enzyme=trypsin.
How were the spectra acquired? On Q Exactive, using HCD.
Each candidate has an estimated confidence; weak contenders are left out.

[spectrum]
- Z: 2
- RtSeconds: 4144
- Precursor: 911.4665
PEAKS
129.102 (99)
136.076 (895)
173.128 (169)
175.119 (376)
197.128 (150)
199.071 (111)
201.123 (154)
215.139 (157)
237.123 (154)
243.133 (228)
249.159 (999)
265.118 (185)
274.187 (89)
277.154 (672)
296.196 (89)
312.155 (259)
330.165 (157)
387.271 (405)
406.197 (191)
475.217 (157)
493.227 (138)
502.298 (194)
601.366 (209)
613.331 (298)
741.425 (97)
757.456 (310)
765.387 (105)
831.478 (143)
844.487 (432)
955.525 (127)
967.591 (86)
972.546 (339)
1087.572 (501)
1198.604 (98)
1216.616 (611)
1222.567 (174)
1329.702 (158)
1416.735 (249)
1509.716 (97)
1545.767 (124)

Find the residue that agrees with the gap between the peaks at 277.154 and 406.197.
Measured gap 129.043 versus residue mass 129.043: a match to glutamate (E).

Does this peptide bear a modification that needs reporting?
Modifications to report: none.

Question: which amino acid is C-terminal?
Arginine, R.

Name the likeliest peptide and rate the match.
YLESLEDQSGVVDLVR (prob. 0.99)

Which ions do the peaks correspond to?
imm. Y 136.076
int(SL-CO) 173.128
y1 175.119
int(SL) 201.123
int(LE-CO) 215.139
int(LE) 243.133
a2 249.159
y2 274.187
b2 277.154
int(LES-H2O) 312.155
int(LES) 330.165
y3 387.271
b3 406.197
b4-H2O 475.217
b4 493.227
y4 502.298
y5 601.366
y7 757.456
y8 844.487
y9-NH3 955.525
y9 972.546
y10 1087.572
y11-H2O 1198.604
y11 1216.616
y12 1329.702
y13 1416.735
y14 1545.767

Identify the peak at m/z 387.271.
The peak at m/z 387.271 belongs to y3, i.e. the last 3 residues (LVR), charge 1+.

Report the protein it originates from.
Pre-mRNA-processing factor 39 (Prp39, Q7KRW8), residues 748 to 763; it is shared, with other genes numbering 1.

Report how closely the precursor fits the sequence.
The calculated value is m/z 911.4651, and the resulting error is +1.6 ppm.

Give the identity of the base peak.
The peak at m/z 249.159 is assigned to a2, which represents the first 2 residues (YL), charge 1+, minus CO.